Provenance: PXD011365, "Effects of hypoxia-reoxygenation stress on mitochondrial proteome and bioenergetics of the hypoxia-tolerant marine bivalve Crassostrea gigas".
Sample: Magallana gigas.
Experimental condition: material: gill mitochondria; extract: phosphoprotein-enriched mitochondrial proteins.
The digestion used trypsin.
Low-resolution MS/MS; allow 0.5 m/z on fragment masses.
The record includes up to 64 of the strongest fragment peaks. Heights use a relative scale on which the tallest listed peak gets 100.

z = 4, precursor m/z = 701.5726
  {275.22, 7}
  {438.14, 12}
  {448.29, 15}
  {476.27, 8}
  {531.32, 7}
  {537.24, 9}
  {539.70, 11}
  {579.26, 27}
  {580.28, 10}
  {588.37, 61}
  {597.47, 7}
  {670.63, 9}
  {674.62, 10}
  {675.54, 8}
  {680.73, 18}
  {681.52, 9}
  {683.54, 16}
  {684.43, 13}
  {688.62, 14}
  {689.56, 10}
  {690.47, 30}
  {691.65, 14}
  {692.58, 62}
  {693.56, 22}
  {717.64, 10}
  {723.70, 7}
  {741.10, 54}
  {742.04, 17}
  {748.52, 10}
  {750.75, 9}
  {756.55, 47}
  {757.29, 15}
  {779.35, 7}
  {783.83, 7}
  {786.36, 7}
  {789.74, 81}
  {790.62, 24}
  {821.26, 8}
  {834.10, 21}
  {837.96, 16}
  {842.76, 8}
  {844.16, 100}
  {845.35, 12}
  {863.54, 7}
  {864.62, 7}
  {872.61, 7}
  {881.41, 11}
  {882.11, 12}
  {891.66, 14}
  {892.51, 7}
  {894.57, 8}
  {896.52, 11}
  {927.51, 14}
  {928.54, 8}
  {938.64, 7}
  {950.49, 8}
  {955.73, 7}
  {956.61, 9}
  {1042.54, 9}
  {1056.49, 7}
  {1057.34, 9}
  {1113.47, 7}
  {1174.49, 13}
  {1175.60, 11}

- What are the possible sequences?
  C[+57.0215]NYVVEKEDSVTWDKEELMWSR
Estimated probability: 99%

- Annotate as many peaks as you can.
  275.22 [b2]; 438.14 [b3]; 448.29 [y3]; 537.24 [b4]; 579.26 [y4]; 580.28 [y4 13C]; 597.47 [y9^2]; 690.47 [y10^2]; 692.58 [y5]; 693.56 [y5 13C]; 723.70 [y17^3]; 741.10 [y11^2]; 756.55 [y18^3]; 789.74 [y19^3]; 821.26 [y6]; 834.10 [y13^2]; 844.16 [y20^3]; 863.54 [b14^2]; 882.11 [y21^3]; 891.66 [y14^2]; 927.51 [b15^2]; 950.49 [y7]; 1056.49 [b17^2]

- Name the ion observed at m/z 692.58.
  m/z 692.58 represents y5, namely the last 5 residues (LMWSR), charge 1+.

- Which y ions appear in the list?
  y3, y4, y5, y6, y7, y9, y10, y11, y13, y14, y17, y18, y19, y20 and y21.

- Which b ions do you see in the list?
  b2, b3, b4, b14, b15 and b17.